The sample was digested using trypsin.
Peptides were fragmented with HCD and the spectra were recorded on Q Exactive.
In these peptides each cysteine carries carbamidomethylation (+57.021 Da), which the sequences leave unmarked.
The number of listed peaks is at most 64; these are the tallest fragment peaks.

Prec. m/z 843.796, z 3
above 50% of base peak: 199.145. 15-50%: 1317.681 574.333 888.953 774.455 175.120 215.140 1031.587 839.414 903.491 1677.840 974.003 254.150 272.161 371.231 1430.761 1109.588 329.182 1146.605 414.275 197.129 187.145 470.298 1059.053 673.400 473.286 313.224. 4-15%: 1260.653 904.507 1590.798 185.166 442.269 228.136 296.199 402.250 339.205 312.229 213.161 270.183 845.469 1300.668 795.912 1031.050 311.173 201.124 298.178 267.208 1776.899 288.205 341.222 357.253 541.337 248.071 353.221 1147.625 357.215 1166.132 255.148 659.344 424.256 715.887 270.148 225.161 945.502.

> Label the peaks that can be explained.
b2 199.145 | y12 1317.681 | y5 574.333 | y16(2+) 888.953 | y7 774.455 | y1 175.120 | int(IT) 215.140 | y9 1031.587 | y15(2+) 839.414 | y8 903.491 | y15 1677.840 | y18(2+) 974.003 | int(ITG-H2O) 254.150 | int(ITG) 272.161 | int(VITG) 371.231 | y13 1430.761 | y21(2+) 1109.588 | int(TGLG) 329.182 | y10 1146.605 | int(IT-H2O) 197.129 | int(IT-CO) 187.145 | b5 470.298 | y20(2+) 1059.053 | y6 673.400 | y4 473.286 | y11 1260.653 | y14 1590.798 | int(VI-CO) 185.166 | int(NL) 228.136 | y3 402.250 | b3 312.229 | int(VI) 213.161 | int(GIV) 270.183 | y12-NH3 1300.668 | y14(2+) 795.912 | int(TV) 201.124 | y16 1776.899 | y2 288.205 | int(GLGI) 341.222 | int(SC) 248.071 | int(GIVS) 357.215 | y22(2+) 1166.132 | y12(2+) 659.344 | y13(2+) 715.887 | y17(2+) 945.502

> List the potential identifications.
VVITGLGIVSCLGNDKETVTANLR (confidence 99%)

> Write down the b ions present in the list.
b2, b3 and b5.

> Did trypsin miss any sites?
1 in total, after K16.

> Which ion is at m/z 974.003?
The annotation at m/z 974.003 is y18(2+), which stands for the last 18 residues (GIVSCLGNDKETVTANLR), charge 2+.

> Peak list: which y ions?
y1, y2, y3, y4, y5, y6, y7, y8, y9, y10, y11, y12, y13, y14, y15, y16, y17, y18, y20, y21 and y22.